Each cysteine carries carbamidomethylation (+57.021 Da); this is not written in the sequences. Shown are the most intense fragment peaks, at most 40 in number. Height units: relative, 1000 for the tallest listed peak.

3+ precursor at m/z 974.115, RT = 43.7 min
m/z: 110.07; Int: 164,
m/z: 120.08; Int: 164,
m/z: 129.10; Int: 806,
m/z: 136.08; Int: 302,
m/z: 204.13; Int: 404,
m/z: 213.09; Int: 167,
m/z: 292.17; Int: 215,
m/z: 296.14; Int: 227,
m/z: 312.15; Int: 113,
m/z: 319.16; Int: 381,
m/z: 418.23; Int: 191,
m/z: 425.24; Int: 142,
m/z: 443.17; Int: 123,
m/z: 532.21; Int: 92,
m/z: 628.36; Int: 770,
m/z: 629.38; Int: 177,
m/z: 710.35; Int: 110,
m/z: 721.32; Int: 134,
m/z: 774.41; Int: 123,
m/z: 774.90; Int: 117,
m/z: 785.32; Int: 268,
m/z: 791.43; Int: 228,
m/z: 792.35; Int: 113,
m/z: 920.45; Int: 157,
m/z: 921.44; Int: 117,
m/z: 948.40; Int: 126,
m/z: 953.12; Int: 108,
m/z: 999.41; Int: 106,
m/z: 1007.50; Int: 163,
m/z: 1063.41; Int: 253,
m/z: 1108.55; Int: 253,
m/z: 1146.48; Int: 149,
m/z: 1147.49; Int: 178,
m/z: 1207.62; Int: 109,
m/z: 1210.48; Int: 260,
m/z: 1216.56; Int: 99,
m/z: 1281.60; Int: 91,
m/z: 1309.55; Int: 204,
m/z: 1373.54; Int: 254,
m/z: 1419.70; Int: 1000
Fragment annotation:
mz,ion
204.13,y2
319.16,y3
418.23,y4
628.36,y6
791.43,y7
1007.50,y9
1108.55,y10
1207.62,y11
1419.70,y13
710.35,y13^2
296.14,b3
443.17,b4
785.32,b7
1063.41,b9
532.21,b9^2
1210.48,b10
1373.54,b11
129.10,y1-H2O
721.32,b7-CH4SO
999.41,b9-CH4SO
1146.48,b10-CH4SO
1309.55,b11-CH4SO
213.09,int. PD
292.17,int. YK
312.15,int. PDV
425.24,int. PLVD
110.07,immonium H
120.08,immonium F
136.08,immonium Y
1147.49,b10-CH4SO M+1
Call: GTHM[Oxidation]ENVYDFYKPDVTSEYPLVDGK
Confidence: 99%
Formula: C131H190N30O44S; Share of listed intensity explained: 87%; Backbone bonds with an ion: 15 of 24; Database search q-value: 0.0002; Protein match: Hydroxymethylglutaryl-CoA synthase, mitochondrial (HMGCS2, Q2KIE6); Residues: 232-256; Protein's organism: Bos taurus; Residues whose order the peaks leave open: G1-H3, E5-V7, Y8-D9, P13-D14, S17-E18, P20-L21, G24-K25

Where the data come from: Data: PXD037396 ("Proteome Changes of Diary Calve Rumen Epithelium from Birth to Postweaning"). Taxon: Bos taurus. Recorded for this sample: strain: Holstein; material: rumen epithelium. The proteins underwent trypsin digestion. Fragment spectra were generated by HCD and measured on Q Exactive HF.